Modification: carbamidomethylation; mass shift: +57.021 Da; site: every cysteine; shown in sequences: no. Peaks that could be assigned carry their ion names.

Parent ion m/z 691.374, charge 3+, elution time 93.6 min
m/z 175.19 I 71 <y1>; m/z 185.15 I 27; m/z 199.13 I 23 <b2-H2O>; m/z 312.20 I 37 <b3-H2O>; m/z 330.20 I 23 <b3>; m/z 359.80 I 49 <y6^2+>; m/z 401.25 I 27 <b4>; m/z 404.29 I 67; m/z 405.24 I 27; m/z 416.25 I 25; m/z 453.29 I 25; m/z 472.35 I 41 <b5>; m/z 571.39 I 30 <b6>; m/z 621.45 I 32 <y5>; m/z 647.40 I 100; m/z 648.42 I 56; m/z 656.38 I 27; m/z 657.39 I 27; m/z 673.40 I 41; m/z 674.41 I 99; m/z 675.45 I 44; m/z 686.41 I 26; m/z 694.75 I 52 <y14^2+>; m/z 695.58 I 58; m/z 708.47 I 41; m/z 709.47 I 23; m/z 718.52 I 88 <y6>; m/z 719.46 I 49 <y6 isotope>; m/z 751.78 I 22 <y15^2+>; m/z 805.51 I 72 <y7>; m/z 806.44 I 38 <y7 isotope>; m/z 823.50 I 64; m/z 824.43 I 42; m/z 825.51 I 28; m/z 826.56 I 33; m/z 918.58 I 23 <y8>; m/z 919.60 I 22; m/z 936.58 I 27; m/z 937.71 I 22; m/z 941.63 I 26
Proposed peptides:
* DTLAAVIPTGGGTLSPGFLER [99%]
PTMs: none; Cleavages seen: 10 of 20; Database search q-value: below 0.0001; Organism: Toxoplasma gondii; Neutral mass: 2071.100 Da

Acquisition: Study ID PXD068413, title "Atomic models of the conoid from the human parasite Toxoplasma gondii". Species sampled: Toxoplasma gondii. The enzyme used for digestion was trypsin. The mass spectrometer was Orbitrap Eclipse. MS2 resolution: low (0.5 m/z tolerance).